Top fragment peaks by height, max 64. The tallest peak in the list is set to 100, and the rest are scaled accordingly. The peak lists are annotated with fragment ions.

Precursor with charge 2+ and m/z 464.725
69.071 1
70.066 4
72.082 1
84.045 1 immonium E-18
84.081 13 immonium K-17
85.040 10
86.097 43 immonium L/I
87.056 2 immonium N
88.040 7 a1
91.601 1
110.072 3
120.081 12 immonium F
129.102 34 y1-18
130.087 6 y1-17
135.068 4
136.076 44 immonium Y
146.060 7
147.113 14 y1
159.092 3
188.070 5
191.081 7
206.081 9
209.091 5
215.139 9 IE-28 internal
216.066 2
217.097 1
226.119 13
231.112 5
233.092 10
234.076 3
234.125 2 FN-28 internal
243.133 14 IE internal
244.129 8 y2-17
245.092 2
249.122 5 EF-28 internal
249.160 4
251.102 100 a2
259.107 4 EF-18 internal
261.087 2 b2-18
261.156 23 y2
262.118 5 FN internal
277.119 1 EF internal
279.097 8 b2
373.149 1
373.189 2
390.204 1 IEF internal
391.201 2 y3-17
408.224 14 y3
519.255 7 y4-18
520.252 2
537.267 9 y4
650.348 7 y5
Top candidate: DYIEFNK [firm]
Observed mass: 927.435 Da

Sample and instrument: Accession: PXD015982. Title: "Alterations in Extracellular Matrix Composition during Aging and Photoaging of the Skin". Taxonomy: Homo sapiens. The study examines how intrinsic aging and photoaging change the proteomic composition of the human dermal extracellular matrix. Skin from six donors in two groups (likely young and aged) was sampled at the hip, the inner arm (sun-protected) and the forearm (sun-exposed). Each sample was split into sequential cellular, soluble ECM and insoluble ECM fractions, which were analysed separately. Experimental condition: material: skin, inner arm (sun-protected); extract: cellular fraction (NaCl/CHAPS). Protein digestion was performed with trypsin. For these measurements the instrument was LTQ Orbitrap Velos.